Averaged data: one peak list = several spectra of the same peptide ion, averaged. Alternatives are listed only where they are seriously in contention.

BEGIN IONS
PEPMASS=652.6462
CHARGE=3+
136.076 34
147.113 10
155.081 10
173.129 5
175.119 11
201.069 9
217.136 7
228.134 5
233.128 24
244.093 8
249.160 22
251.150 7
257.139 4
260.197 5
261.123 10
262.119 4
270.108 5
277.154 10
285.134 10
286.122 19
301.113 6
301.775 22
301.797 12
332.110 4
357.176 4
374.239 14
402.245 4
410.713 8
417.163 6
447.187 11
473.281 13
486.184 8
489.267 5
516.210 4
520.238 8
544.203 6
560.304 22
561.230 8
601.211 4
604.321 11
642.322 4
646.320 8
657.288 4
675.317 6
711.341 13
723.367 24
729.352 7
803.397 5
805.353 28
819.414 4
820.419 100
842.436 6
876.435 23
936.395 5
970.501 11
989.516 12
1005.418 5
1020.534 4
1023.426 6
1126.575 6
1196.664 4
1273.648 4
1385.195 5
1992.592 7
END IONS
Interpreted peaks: 147.113 y1 | 260.197 y2 | 374.239 y3 | 489.267 y4 | 560.304 y5 | 723.367 y6 | 820.419 y7 | 410.713 y7^2 | 1020.534 y9 | 277.154 b2 | 520.238 b4 | 805.353 b7 | 936.395 b8 | 1023.426 b9 | 803.397 y7-17 | 657.288 b6-17 | 1005.418 b9-18 | 249.160 a2 | 155.081 PG internal | 228.134 NL internal | 233.128 PY-28 internal | 244.093 QD internal | 261.123 PY internal | 270.108 DPG internal | 286.122 PGM internal | 301.113 ADN internal | 357.176 LQD internal | 417.163 PGMM internal | 447.187 PYAD internal | 561.230 PYADN internal | 136.076 immonium Y
Assignment: YLQDPGMMSIPYADNLK
Reliability: 99%
Modifications: none
Elemental formula: C87H134N20O27S2
Bond coverage: 12 of 16
Taxon: Escherichia coli

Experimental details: The biological material was derived from Escherichia coli. Ion dissociation was performed by HCD.